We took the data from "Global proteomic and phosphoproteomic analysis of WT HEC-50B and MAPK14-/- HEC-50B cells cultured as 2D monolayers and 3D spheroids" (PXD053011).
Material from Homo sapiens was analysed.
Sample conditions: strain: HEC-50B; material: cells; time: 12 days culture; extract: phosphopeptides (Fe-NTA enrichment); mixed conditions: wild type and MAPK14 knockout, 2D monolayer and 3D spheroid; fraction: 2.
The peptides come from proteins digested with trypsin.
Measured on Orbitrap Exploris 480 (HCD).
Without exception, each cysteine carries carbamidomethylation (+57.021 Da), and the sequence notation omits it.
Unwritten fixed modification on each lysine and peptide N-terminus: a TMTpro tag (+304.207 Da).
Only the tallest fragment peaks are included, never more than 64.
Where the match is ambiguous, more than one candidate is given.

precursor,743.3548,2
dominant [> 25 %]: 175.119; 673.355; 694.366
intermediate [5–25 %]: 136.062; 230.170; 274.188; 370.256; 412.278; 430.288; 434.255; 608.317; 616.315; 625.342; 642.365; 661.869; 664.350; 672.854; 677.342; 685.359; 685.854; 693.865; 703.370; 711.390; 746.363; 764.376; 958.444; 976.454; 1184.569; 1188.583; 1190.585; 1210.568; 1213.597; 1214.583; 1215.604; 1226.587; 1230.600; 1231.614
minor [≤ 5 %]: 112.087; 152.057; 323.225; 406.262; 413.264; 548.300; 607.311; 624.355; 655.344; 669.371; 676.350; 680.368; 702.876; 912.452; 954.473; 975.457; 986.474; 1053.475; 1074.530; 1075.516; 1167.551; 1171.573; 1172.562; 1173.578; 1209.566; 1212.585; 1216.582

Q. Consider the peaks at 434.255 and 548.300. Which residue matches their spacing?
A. Taking the difference yields 114.045, in agreement with asparagine (N), residue mass 114.043.

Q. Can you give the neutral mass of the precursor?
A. From (m/z − 1.00728) × 2 we get 1484.695 Da.

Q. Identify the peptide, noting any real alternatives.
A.
- ENES[+79.9663]PDVRR, confident, 98%

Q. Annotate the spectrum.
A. 112.087 (imm(R-NH3)), 175.119 (y1), 406.262 (a1), 412.278 (y3-H2O), 413.264 (y3-NH3), 430.288 (y3), 434.255 (b1), 548.300 (b2), 607.311 (b8-H3PO4++), 624.355 (y5-H2O), 625.342 (y5-NH3), 642.365 (y5), 677.342 (b3), 694.366 (precursor-H3PO4++), 711.390 (y6-H3PO4), 746.363 (b4-H3PO4), 954.473 (y8-H3PO4), 958.444 (b6-H3PO4)